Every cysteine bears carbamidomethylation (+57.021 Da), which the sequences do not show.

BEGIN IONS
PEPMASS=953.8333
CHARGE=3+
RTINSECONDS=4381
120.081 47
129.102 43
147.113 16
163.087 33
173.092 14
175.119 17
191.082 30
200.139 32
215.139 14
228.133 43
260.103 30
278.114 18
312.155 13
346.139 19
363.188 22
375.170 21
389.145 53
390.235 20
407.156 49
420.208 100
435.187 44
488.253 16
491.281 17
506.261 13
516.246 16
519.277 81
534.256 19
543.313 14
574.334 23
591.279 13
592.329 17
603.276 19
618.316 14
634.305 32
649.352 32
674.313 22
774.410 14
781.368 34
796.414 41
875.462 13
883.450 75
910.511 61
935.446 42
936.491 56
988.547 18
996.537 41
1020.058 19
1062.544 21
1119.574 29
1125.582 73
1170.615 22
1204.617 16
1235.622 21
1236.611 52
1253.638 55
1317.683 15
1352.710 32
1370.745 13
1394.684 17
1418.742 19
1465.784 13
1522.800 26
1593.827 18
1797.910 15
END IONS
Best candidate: (+43.01)-FSELTAEKLGFAGLVQEISFGTTKDK
Confidence in the match: 99%
Modified residues: carbamylation on the N-terminus
Chemical formula: C129H203N31O42
Monoisotopic mass: 2858.4702 Da
Explained intensity: 60%
Bond coverage: 21 of 25
From protein: T-complex protein 1 subunit epsilon (CCT5, P48643)
Location: 345-370
Species: Homo sapiens
Order taken from the database: T5-E7, K8-L9, K24-D25
Ions assigned: 883.450 (y8), 1125.582 (y10), 1253.638 (y11), 389.145 (b3-H2O), 1236.611 (y11-NH3), 407.156 (b3), 120.081 (imm(F)), 129.102 (y1-H2O), 228.133 (internal VQ), 796.414 (y7), 996.537 (y9), 163.087 (a1), 200.139 (internal VQ-CO), 1352.710 (y12), 649.352 (y6), 260.103 (b2-H2O), 191.082 (b1), 1119.574 (b10), 1522.800 (y14), 1170.615 (y22++), 674.313 (b6-H2O), 1062.544 (b9), 1235.622 (b23++), 390.235 (y3), 1020.058 (y19++), 603.276 (b5-H2O), 1593.827 (y15), 278.114 (b2), 491.281 (y4), 592.329 (y5), 1394.684 (b13), 147.113 (y1), 1797.910 (y17), 173.092 (internal TA), 618.316 (y11-H2O++), 215.139 (internal LT), 1465.784 (y13)

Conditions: Species sampled: Homo sapiens. The sample: clinical group: histologically normal; time: fetal; material: testis; extract: basic reversed-phase peptide fractionation; method: basic reversed-phase fractionation, LTQ Orbitrap Elite; fraction: 02. Enzymatic digestion was performed using trypsin. Fragmentation was done with HCD.